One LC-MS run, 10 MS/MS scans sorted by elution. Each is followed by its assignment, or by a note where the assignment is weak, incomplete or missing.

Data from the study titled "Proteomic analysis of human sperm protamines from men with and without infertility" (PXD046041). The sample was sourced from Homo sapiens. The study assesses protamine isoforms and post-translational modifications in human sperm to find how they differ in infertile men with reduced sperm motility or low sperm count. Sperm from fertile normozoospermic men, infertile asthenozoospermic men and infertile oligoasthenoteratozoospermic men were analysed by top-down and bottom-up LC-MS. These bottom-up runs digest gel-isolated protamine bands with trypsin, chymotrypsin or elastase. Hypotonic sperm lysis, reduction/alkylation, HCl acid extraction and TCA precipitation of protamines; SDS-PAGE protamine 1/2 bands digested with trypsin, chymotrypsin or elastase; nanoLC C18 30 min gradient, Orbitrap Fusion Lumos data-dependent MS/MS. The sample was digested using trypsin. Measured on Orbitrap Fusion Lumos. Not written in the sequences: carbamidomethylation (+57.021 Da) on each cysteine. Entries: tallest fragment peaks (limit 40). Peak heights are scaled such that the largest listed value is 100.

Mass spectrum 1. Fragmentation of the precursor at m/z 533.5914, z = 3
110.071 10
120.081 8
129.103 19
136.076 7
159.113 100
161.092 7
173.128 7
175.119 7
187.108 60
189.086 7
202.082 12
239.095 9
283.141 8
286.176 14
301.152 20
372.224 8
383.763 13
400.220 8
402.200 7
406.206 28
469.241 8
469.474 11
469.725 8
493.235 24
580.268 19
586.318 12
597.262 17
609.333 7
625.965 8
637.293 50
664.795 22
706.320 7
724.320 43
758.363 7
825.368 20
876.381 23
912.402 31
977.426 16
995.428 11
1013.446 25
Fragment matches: a2 at 159.113; int. TS-CO at 161.092; y1 at 175.119; b2 at 187.108; int. TS at 189.086; int. SN at 202.082; int. VSN-H2O at 283.141; b3 at 286.176; int. VSN at 301.152; int. VVSN at 400.220; int. SNVT at 402.200; y4 at 406.206; b5-H2O at 469.241; y5 at 493.235; y6 at 580.268; b6 at 586.318; y7 at 637.293; y8 at 724.320; y9 at 825.368; y10 at 912.402; y11-H2O at 995.428; y11 at 1013.446
Match: SVVSNVTSTSGSSGSSR, probability 0.99
Monoisotopic mass: 1597.7544 Da | Mass error: -1.2 ppm | Intensity explained: 71% | Bond coverage: 11 of 16 | Species: Homo sapiens | Observed mass: 1597.752 Da | Termini: one end was not made by the enzyme

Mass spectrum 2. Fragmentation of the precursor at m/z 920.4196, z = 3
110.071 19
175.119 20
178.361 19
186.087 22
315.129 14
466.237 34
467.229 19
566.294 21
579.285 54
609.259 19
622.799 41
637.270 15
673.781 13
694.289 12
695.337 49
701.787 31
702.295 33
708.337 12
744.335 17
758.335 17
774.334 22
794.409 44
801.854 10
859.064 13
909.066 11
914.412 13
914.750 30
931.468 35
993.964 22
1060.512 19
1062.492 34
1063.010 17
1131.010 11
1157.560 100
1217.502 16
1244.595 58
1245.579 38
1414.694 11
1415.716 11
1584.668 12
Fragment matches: Imm-H at 110.071; y1 at 175.119; b2 at 186.087; b3 at 315.129; y7(2+) at 466.237; y3 at 467.229; y4 at 566.294; y9(2+) at 579.285; b11(2+) at 609.259; y10(2+) at 622.799; b6 at 637.270; y5 at 695.337; b13(2+) at 701.787; b13(2+) M+1 at 702.295; b14(2+) at 758.335; b7 at 774.334; y6 at 794.409; b15(2+) at 801.854; precursor-H2O(3+) at 914.412; precursor-NH3(3+) at 914.750; y7 at 931.468; y8 at 1060.512; y9 at 1157.560; b11 at 1217.502; y10 at 1244.595; y12 at 1414.694; b15-H2O at 1584.668
Match: GQEQGHHGQEEQGLSPEHVEVYER, probability 0.99
Monoisotopic mass: 2758.2331 Da | Mass error: +1.4 ppm | Intensity explained: 77% | Bond coverage: 16 of 23 | Species: Homo sapiens | Observed mass: 2758.237 Da | Termini: one end was not made by the enzyme

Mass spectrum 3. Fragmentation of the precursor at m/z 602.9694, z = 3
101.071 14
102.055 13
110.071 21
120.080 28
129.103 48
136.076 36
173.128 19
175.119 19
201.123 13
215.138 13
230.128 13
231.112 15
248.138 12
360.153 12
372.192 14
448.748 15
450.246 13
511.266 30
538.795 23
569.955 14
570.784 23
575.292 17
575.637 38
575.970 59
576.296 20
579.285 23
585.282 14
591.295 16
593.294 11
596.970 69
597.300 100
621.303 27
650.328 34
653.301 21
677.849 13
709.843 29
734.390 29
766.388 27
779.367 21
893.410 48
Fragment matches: a1 at 101.071; Imm-E at 102.055; Imm-H at 110.071; Imm-F at 120.080; y1 at 175.119; a2 at 248.138; b3-NH3 at 372.192; b7-H2O(2+) at 448.748; y3 at 450.246; int. LLM(+15.99)H at 511.266; b9-NH3(2+) at 570.784; y4 at 579.285; precursor-H2O(3+) at 596.970; precursor-NH3(3+) at 597.300; y10-CH4SO(2+) at 621.303; y5 at 650.328; y10(2+) at 653.301; y11-CH4SO(2+) at 677.849; y11(2+) at 709.843; y12-CH4SO(2+) at 734.390; y12(2+) at 766.388; y6 at 779.367; y7 at 893.410
Match: QFLLM(+15.99)HKNEAEFQR, probability 0.99
Monoisotopic mass: 1805.8883 Da | Mass error: -1.1 ppm | Intensity explained: 63% | Bond coverage: 9 of 13 | Species: Homo sapiens | Observed mass: 1805.886 Da | Termini: one end was not made by the enzyme

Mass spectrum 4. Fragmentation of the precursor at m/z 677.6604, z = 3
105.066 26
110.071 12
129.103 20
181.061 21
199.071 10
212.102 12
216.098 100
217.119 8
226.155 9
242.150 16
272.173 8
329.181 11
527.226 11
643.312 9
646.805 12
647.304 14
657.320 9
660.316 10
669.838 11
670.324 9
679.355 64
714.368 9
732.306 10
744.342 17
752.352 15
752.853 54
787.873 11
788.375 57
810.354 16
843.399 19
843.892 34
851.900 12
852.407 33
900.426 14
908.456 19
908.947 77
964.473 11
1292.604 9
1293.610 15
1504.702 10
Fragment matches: Imm-H at 110.071; b2-NH3 at 199.071; b2 at 216.098; b3 at 329.181; y5 at 527.226; y11(2+) at 646.805; y11(2+) M+1 at 647.304; y13(2+) at 752.352; y14(2+) at 787.873; y7 at 810.354; y15(2+) at 851.900; y11 at 1292.604
Match: SQIQAPNPKQEPWHGENA, probability 0.90
Monoisotopic mass: 2029.9606 Da | Mass error: -0.6 ppm | Intensity explained: 28% | Bond coverage: 7 of 17 | Species: Homo sapiens | Observed mass: 2029.959 Da | Termini: one end was not made by the enzyme

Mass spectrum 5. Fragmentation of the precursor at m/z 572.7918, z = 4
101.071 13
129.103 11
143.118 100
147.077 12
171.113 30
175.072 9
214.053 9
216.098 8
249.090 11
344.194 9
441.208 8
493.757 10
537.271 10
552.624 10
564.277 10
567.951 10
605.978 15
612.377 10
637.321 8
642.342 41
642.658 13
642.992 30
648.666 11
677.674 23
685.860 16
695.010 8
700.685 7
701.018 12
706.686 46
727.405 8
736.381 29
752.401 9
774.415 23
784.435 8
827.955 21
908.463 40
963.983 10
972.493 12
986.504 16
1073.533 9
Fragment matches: y1-H2O at 129.103; a2 at 143.118; int. SS-CO at 147.077; b2 at 171.113; int. SS at 175.072; int. NT at 216.098; y10(2+) at 612.377; y16(3+) at 648.666; y17(3+) at 677.674; y18(3+) at 706.686; y13(2+) at 784.435; y14(2+) at 827.955; y16-NH3(2+) at 963.983; y16(2+) at 972.493
Match: GLSSQ(+0.98)CSNTEKRLWVHGLSK, probability 0.60; GLSSQCSN(+0.98)TEKRLWVHGLSK, probability 0.20
The fragments leave the site open.
Species: Homo sapiens | Observed mass: 2287.138 Da

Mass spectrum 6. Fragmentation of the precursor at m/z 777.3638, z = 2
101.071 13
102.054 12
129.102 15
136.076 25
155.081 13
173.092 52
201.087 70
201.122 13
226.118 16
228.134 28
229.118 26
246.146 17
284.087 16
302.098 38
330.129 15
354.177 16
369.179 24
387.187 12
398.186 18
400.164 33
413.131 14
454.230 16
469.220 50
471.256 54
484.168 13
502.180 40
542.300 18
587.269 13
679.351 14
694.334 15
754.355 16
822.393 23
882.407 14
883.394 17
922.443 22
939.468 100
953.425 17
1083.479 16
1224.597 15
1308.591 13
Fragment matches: Imm-Q at 101.071; Imm-E at 102.054; Imm-Y at 136.076; a2 at 173.092; b2 at 201.087; int. PQ at 226.118; y2-H2O at 228.134; y2-NH3 at 229.118; y2 at 246.146; int. EGD-H2O at 284.087; int. EGD at 302.098; b3 at 330.129; int. PQQ at 354.177; int. PYH at 398.186; y4-NH3 at 454.230; int. PYHA at 469.220; y4 at 471.256; b5-H2O at 484.168; b5 at 502.180; y5 at 542.300; y6 at 679.351; int. PYHAPQ at 694.334; y8-NH3 at 922.443; y8 at 939.468; b10 at 1083.479; y11 at 1224.597; b12 at 1308.591
Match: AEEGDIPYHAPQQV, probability 0.99
Monoisotopic mass: 1552.7158 Da | Mass error: -1.8 ppm | Intensity explained: 77% | Bond coverage: 8 of 13 | Species: Homo sapiens | Observed mass: 1552.713 Da | Termini: one end was not made by the enzyme

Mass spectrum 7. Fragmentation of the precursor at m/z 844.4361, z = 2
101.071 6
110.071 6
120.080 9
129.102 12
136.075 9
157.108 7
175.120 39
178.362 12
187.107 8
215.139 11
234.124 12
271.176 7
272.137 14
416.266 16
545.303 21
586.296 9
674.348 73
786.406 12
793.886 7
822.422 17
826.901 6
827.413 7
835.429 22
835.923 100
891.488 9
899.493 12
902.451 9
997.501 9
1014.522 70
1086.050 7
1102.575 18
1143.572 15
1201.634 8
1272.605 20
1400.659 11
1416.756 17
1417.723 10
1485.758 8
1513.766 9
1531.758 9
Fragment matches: Imm-Q at 101.071; y1-H2O at 157.108; y1 at 175.120; int. VS at 187.107; y2-NH3 at 271.176; b2 at 272.137; y3 at 416.266; y4 at 545.303; b5 at 586.296; y5 at 674.348; b7 at 786.406; precursor-H2O(2+) at 835.429; precursor-NH3(2+) at 835.923; b8 at 899.493; y7 at 902.451; b9-NH3 at 997.501; b9 at 1014.522; y9 at 1102.575; b10 at 1143.572; y10 at 1201.634; b11 at 1272.605; b12 at 1400.659; y12 at 1416.756; a13 at 1485.758; b13 at 1513.766; y13 at 1531.758
Match: RDNTVSIIDEEQLR, probability 0.99
Monoisotopic mass: 1686.8537 Da | Mass error: +2.4 ppm | Intensity explained: 81% | Bond coverage: 11 of 13 | Species: Homo sapiens | Observed mass: 1686.858 Da | Termini: one end was not made by the enzyme

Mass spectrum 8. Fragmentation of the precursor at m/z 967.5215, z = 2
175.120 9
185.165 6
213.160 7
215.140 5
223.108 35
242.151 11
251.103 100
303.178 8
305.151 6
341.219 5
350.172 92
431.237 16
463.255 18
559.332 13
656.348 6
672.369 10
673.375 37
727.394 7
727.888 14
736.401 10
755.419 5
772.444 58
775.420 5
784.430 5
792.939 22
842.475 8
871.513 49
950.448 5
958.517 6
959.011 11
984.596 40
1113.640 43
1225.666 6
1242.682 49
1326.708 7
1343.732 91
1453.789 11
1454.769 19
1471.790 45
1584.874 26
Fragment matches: y1 at 175.120; int. VL-CO at 185.165; int. VL at 213.160; a2 at 223.108; int. LQ at 242.151; b2 at 251.103; y2 at 303.178; int. VLQ at 341.219; b3 at 350.172; y3 at 431.237; b4 at 463.255; y4 at 559.332; y5-NH3 at 656.348; y11(2+) at 672.369; y5 at 673.375; y12-H2O(2+) at 727.394; y12-NH3(2+) at 727.888; y12(2+) at 736.401; y6-NH3 at 755.419; y6 at 772.444; y13-NH3(2+) at 784.430; y13(2+) at 792.939; y14(2+) at 842.475; y7 at 871.513; b8 at 950.448; precursor-H2O(2+) at 958.517; precursor-NH3(2+) at 959.011; y8 at 984.596; y9 at 1113.640; y10-NH3 at 1225.666; y10 at 1242.682; y11-NH3 at 1326.708; y11 at 1343.732; y12-H2O at 1453.789; y12-NH3 at 1454.769; y12 at 1471.790; y13 at 1584.874
Match: SYVLQTEELVVNKQQR, probability 0.99
Monoisotopic mass: 1933.0269 Da | Mass error: +0.8 ppm | Intensity explained: 98% | Bond coverage: 14 of 15 | Species: Homo sapiens | Observed mass: 1933.028 Da | Termini: one end was not made by the enzyme

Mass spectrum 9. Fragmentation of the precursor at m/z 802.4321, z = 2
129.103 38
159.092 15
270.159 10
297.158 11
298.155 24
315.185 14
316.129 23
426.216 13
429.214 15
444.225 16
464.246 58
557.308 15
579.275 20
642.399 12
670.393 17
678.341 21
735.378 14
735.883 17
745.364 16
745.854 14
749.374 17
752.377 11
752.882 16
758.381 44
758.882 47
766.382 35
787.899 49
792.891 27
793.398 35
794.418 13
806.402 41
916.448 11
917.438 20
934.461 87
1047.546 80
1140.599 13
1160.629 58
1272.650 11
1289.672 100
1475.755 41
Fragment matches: Imm-W at 159.092; b2-NH3 at 298.155; b2 at 315.185; int. WE at 316.129; b3-H2O at 426.216; int. WEL at 429.214; b3 at 444.225; y4 at 464.246; b4 at 557.308; y5 at 579.275; a5 at 642.399; b5 at 670.393; y6 at 678.341; y7 at 806.402; y8-H2O at 916.448; y8-NH3 at 917.438; y8 at 934.461; y9 at 1047.546; b9 at 1140.599; y10 at 1160.629; y11-NH3 at 1272.650; y11 at 1289.672; y12 at 1475.755
Match: KWELLQQVDTSTR, probability 0.90
Monoisotopic mass: 1602.8366 Da | Mass error: +8.1 ppm | Intensity explained: 64% | Bond coverage: 9 of 12 | Species: Homo sapiens | Observed mass: 1602.850 Da | Termini: one end was not made by the enzyme

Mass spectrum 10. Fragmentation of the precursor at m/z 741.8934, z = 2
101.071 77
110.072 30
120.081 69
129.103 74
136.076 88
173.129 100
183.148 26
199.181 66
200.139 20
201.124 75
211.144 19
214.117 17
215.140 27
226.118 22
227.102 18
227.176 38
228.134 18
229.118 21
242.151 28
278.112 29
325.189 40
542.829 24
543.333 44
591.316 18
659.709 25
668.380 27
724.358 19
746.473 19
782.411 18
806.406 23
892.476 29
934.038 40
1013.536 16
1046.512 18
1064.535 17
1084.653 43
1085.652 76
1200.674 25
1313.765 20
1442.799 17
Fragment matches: Imm-Y at 136.076; a2 at 173.129; b2 at 201.124; b5 at 591.316; y9 at 892.476; b10-H2O at 1046.512; b10 at 1064.535
Match: SLYNLGSNKSISIS, probability 0.55
Observed mass: 1481.772 Da